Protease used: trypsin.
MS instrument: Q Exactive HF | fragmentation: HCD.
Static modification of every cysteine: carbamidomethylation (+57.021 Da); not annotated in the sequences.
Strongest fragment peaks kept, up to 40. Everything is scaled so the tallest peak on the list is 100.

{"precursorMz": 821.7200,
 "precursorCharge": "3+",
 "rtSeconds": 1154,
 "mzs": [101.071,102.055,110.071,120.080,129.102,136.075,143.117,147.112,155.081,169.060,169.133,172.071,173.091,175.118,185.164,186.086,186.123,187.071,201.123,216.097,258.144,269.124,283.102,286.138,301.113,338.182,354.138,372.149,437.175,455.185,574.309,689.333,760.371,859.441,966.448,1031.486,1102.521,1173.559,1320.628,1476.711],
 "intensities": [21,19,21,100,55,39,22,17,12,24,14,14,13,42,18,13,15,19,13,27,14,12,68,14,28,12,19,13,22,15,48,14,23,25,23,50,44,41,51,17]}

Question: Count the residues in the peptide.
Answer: Its length is 24 residues.

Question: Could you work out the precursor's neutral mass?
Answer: A neutral mass of 2462.138 Da follows from (m/z − 1.00728) × 3.

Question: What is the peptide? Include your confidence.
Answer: EGNATATNVEGVFAAGDVADHVYR, probability 0.99

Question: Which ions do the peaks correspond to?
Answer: a1 = 102.06 | H immonium = 110.07 | F immonium = 120.08 | Y immonium = 136.08 | AT-H2O internal = 155.08 | b2-H2O = 169.06 | GN internal = 172.07 | AT internal = 173.09 | y1 = 175.12 | NA internal = 186.09 | b2 = 187.07 | TN internal = 216.10 | b3-H2O = 283.10 | VEG internal = 286.14 | b3 = 301.11 | y2 = 338.18 | b4-H2O = 354.14 | b4 = 372.15 | b5-H2O = 455.19 | y4 = 574.31 | y5 = 689.33 | y6 = 760.37 | y7 = 859.44 | y9 = 1031.49 | y10 = 1102.52 | y11 = 1173.56 | y12 = 1320.63 | y14 = 1476.71

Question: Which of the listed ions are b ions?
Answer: b2, b3 and b4.

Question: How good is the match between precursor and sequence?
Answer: Theory gives m/z 821.7227; the error is then -3.3 ppm.

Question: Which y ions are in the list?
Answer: y1, y2, y4, y5, y6, y7, y9, y10, y11, y12 and y14.

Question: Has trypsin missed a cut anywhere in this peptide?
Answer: None.